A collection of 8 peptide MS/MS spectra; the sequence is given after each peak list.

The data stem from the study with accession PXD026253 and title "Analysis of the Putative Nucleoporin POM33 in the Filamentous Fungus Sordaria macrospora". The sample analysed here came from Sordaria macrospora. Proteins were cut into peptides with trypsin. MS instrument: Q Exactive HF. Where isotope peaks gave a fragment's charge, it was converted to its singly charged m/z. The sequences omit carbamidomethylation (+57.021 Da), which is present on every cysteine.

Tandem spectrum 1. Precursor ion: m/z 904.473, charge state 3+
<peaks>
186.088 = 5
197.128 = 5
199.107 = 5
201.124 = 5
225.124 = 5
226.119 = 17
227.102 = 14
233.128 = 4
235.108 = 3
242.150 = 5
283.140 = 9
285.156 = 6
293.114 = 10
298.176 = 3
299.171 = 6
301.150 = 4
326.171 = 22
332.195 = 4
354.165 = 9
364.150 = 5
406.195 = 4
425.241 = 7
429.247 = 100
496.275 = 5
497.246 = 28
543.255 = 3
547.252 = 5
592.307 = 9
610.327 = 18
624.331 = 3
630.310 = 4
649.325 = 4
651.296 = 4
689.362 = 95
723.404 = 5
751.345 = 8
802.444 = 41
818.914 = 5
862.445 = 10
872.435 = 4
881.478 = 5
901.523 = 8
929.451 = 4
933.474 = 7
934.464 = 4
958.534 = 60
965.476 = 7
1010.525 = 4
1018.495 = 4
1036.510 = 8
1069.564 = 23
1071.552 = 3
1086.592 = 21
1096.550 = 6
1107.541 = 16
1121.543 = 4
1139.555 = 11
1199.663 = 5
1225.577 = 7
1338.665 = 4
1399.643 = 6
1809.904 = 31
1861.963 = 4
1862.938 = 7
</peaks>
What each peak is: 429.247 is y4, 689.362 is y6, 958.534 is y9, 802.444 is y7, 1069.564 is y10-NH3, 1086.592 is y10, 226.119 is int(PQ), 1107.541 is b11, 293.114 is int(YE), 283.140 is int(PGQ), 592.307 is y5, 751.345 is b7, 1036.510 is b10, 901.523 is y8, 965.476 is b9, 1399.643 is b13, 285.156 is int(QGV), 299.171 is int(LQG), 1199.663 is y11, 186.088 is int(QG), 364.150 is int(AYE), 547.252 is b5, 242.150 is int(LQ), 406.195 is int(YEL), 332.195 is y3, 1018.495 is b10-H2O, 543.255 is int(PYPGQ), 235.108 is int(AY)
Best hit: SSPQFGFTLAAYELLQGVLPYPGQK (99%)
Explained intensity: 65% | Source protein: Mitochondrial aspartate-glutamate transporter AGC1 (SMACR_03941, A0A8S8ZVW1) | Precursor neutral mass: 2710.397 Da

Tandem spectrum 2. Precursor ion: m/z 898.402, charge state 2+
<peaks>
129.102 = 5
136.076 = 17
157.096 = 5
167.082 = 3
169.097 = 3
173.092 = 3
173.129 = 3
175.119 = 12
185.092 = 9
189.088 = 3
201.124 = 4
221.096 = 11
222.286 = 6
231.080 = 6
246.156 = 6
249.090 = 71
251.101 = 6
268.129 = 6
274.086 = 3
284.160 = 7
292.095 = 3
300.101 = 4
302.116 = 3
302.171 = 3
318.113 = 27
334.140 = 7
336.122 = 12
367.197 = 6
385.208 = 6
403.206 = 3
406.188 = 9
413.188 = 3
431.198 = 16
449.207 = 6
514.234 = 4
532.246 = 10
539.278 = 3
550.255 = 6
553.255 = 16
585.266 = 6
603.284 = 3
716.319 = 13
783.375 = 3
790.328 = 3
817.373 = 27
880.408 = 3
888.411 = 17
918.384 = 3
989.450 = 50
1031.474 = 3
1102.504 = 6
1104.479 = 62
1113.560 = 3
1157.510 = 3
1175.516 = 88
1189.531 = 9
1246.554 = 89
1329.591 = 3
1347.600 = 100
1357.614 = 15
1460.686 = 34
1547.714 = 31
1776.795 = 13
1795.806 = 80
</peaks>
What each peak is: 1795.806 is p, 989.450 is b10-NH3, 136.076 is Imm-Y, 1357.614 is y12, 1189.531 is y10, 334.140 is b3-H2O, 1102.504 is y9, 129.102 is y1-H2O, 189.088 is b2, 918.384 is y7, 1031.474 is y8, 790.328 is y6
Best hit: TSYSPASAIQSYYDDK (90%)
Explained intensity: 20% | Source protein: Kelch repeat protein (SMACR_04009, A0A8S8ZP78) | Precursor neutral mass: 1794.789 Da

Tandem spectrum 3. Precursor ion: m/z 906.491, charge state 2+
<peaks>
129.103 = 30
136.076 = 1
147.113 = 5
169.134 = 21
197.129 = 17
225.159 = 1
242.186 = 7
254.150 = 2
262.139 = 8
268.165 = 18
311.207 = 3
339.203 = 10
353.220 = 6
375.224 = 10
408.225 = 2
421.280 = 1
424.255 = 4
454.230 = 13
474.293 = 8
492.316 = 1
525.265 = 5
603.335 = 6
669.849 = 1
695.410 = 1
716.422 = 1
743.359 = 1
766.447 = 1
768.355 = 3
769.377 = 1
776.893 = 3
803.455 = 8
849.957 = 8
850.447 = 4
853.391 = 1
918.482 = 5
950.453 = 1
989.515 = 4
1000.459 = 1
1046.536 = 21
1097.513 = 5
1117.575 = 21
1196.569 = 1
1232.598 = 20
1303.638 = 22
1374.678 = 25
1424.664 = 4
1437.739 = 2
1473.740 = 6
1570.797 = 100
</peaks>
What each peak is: 1570.797 is y16, 129.103 is y1-H2O, 1374.678 is y14, 1303.638 is y13, 1046.536 is y10, 1117.575 is y11, 169.134 is int(PV-CO), 1232.598 is y12, 268.165 is int(PVA), 197.129 is int(PV), 454.230 is int(PVAAD), 339.203 is int(PVAA), 375.224 is y3, 262.139 is y2, 849.957 is y17^2, 474.293 is y4, 803.455 is y7, 242.186 is b2, 1473.740 is y15, 603.335 is y5, 918.482 is y8, 525.265 is int(PVAADA), 147.113 is y1, 989.515 is y9, 776.893 is y16-H2O^2, 695.410 is b7, 716.422 is y6, 421.280 is b4-NH3, 669.849 is b14^2, 225.159 is b2-NH3, 492.316 is b5-NH3, 766.447 is b8
Best hit: LKPVAADAGADSIEVLDK (99%)
Explained intensity: 91% | Source protein: Succinate dehydrogenase [ubiquinone] flavoprotein subunit, mitochondrial (SMACR_01605, A0A8S9A099) | Precursor neutral mass: 1810.967 Da

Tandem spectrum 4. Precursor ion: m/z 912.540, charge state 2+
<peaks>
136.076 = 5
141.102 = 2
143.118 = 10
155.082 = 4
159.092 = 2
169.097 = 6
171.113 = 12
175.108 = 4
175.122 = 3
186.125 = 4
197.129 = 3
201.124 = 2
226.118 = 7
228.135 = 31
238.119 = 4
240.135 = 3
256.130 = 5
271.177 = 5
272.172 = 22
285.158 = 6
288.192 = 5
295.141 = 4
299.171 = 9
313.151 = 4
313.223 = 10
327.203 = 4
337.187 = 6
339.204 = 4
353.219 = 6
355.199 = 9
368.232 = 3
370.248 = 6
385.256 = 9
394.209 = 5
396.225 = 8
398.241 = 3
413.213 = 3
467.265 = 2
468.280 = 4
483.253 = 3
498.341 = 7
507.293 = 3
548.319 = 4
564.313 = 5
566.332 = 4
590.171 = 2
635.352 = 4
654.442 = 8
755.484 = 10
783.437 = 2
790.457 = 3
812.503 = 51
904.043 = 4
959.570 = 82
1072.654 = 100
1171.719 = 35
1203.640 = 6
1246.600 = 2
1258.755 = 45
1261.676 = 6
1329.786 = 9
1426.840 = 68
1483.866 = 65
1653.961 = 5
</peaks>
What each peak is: 1072.654 is y10, 959.570 is y9, 1426.840 is y14, 1483.866 is y15, 812.503 is y8, 1258.755 is y12, 1171.719 is y11, 228.135 is b3, 272.172 is y2, 171.113 is b2, 143.118 is a2, 755.484 is y7, 355.199 is int(PASV), 1329.786 is y13, 385.256 is y3, 498.341 is y4, 226.118 is int(GPA), 370.248 is a5, 169.097 is int(PA), 1653.961 is y17, 256.130 is int(PAS), 548.319 is b7-H2O, 635.352 is b8-H2O, 155.082 is int(GP), 468.280 is int(PASVI), 327.203 is int(VGLG), 313.151 is int(GPAS), 566.332 is b7, 238.119 is int(PAS-H2O), 339.204 is int(LGPA), 368.232 is y3-NH3, 398.241 is b5, 175.122 is y1, 141.102 is int(PA-CO)
Best hit: AVGLGPASVIFGTGVLLPR (99%)
Explained intensity: 82% | Source protein: Transmembrane protein UsgS (SMACR_03523, A0A8S9A2Y1) | Precursor neutral mass: 1823.065 Da

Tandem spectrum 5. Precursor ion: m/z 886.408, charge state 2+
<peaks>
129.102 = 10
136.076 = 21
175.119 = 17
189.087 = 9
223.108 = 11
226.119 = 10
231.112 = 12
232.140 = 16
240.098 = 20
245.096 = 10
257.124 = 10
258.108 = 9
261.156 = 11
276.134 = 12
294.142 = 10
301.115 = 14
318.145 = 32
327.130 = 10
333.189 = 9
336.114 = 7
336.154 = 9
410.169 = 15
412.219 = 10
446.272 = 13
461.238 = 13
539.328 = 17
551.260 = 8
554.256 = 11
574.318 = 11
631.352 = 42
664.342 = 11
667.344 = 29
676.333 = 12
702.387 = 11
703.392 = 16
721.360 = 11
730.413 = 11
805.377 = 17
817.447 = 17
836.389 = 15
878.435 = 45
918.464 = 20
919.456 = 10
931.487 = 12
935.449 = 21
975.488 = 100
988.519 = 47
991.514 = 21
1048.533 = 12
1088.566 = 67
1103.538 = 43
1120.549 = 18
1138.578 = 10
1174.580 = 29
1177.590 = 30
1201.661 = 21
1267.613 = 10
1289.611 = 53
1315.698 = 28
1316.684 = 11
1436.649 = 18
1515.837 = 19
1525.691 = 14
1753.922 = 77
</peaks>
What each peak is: 1289.611 is y13, 988.519 is y10, 1103.538 is y11, 631.352 is y6, 318.145 is b3-H2O, 1174.580 is y12, 1436.649 is y14, 175.119 is y1, 817.447 is y8, 232.140 is y2, 410.169 is int(FFD), 446.272 is y4, 931.487 is y9, 730.413 is y7, 333.189 is y3, 336.154 is b3, 189.087 is b2
Best hit: TSFFDADGNSVGQLTGR (90%)
Explained intensity: 30% | Source protein: Uncharacterized protein (SMACR_04621, A0A8S8ZZ34) | Precursor neutral mass: 1770.801 Da

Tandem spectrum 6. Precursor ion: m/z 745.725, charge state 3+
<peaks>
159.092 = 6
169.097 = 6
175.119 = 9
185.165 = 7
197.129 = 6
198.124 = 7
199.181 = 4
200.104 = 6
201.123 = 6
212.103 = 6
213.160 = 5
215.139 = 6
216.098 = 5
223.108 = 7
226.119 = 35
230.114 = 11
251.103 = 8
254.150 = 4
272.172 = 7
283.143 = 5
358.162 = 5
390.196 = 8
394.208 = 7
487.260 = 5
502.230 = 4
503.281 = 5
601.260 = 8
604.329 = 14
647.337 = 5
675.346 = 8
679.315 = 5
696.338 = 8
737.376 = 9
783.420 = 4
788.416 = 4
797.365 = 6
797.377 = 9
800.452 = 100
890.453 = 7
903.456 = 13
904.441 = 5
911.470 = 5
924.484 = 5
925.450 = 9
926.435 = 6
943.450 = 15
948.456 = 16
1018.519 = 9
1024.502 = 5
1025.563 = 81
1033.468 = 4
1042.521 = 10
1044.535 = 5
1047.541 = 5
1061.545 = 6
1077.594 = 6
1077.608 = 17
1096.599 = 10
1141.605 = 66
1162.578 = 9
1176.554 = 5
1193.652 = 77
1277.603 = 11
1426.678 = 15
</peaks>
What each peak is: 800.452 is y7, 1025.563 is y9, 1193.652 is y11, 226.119 is int(PQ), 943.450 is b9, 604.329 is y5, 230.114 is int(TQ), 1096.599 is y10, 1042.521 is b10, 797.377 is b8-H2O, 1018.519 is y19^2, 925.450 is b9-H2O, 390.196 is y3, 601.260 is b6, 696.338 is b7-H2O, 198.124 is int(PQ-CO), 394.208 is int(PAPQ), 200.104 is b2, 201.123 is int(VT), 169.097 is int(PA), 212.103 is int(TQ-H2O), 926.435 is b9-NH3, 215.139 is int(TI), 197.129 is int(VP), 1024.502 is b10-H2O, 503.281 is y4, 911.470 is y8-NH3, 783.420 is y7-NH3
Best hit: AQGQDTITQVPAPQPVTLNEK (99%)
Explained intensity: 60% | Source protein: Peptide transporter PTR2 (SMACR_07567, A0A8S8ZVS7) | Precursor neutral mass: 2234.153 Da

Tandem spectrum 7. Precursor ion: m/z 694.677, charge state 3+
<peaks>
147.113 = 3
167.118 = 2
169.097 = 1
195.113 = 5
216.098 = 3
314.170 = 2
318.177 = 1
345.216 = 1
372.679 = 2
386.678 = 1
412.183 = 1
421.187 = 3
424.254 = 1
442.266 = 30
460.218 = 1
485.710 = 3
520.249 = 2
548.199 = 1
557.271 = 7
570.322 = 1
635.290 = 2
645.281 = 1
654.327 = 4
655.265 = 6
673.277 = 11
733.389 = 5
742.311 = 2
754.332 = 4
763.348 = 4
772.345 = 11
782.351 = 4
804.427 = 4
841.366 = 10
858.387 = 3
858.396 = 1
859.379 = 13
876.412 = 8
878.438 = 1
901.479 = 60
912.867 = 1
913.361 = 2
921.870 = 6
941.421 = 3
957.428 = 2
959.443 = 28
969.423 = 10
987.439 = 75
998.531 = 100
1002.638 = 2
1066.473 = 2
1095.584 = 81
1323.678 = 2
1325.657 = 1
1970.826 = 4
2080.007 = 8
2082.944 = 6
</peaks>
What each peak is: 998.531 is y9, 1095.584 is y10, 987.439 is b8, 901.479 is y8, 442.266 is y4, 959.443 is a8, 859.379 is b7, 772.345 is b6, 673.277 is b5, 841.366 is b7-H2O, 969.423 is b8-H2O, 557.271 is int(PPAYQ), 655.265 is b5-H2O, 733.389 is y6, 195.113 is int(PP), 754.332 is b6-H2O, 654.327 is int(PPPAYQ), 804.427 is y7, 216.098 is int(SQ), 421.187 is b7-H2O^2, 485.710 is b8-NH3^2, 147.113 is y1, 167.118 is int(PP-CO), 1066.473 is b9-H2O, 345.216 is y3, 570.322 is y5, 169.097 is int(PA), 424.254 is y4-H2O, 460.218 is int(PAYQ), 386.678 is b6^2, 645.281 is a5
Best hit: EEREEVSQPPPAYQPPTK (99%)
Explained intensity: 87% | Source protein: LITAF domain-containing protein (SMACR_07722, A0A8S8ZGH3) | Precursor neutral mass: 2081.009 Da

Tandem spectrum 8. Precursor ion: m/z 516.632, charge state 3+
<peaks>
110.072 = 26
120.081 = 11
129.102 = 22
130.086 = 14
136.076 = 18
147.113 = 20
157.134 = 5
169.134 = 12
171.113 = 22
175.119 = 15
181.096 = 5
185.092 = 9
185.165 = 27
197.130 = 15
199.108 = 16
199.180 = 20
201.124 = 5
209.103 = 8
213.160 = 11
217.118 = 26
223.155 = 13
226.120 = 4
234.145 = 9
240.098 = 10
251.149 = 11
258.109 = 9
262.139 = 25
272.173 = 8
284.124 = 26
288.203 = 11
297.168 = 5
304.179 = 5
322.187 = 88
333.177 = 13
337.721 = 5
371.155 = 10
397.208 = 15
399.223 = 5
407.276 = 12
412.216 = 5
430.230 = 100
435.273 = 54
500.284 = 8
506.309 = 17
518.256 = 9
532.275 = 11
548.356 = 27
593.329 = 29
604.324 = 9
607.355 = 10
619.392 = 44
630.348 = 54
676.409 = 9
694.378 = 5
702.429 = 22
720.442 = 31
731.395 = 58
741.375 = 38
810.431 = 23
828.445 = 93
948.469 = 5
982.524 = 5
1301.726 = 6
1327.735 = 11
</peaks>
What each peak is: 430.230 is y4, 828.445 is y8, 322.187 is b3, 731.395 is y7, 435.273 is b4, 630.348 is y6, 619.392 is b6, 720.442 is b7, 548.356 is b5, 284.124 is int(PAD), 110.072 is Imm-H, 262.139 is y2, 810.431 is y8-H2O, 171.113 is int(TP-CO), 702.429 is b7-H2O, 129.102 is y1-H2O, 147.113 is y1, 199.108 is int(TP), 130.086 is y1-NH3, 333.177 is y3, 223.155 is int(HI-CO), 407.276 is a4, 251.149 is int(HI), 371.155 is int(SPAD), 185.092 is int(SP), 209.103 is int(AH), 412.216 is y4-H2O, 157.134 is a2, 181.096 is int(TP-H2O), 201.124 is int(LS), 982.524 is y10-H2O, 399.223 is int(PTLS), 304.179 is b3-H2O
Best hit: LAHILATPTLSPADK (99%)
Explained intensity: 69% | Source protein: ATP synthase subunit 5, mitochondrial (SMACR_02347, A0A8S8ZVN6) | Precursor neutral mass: 1546.874 Da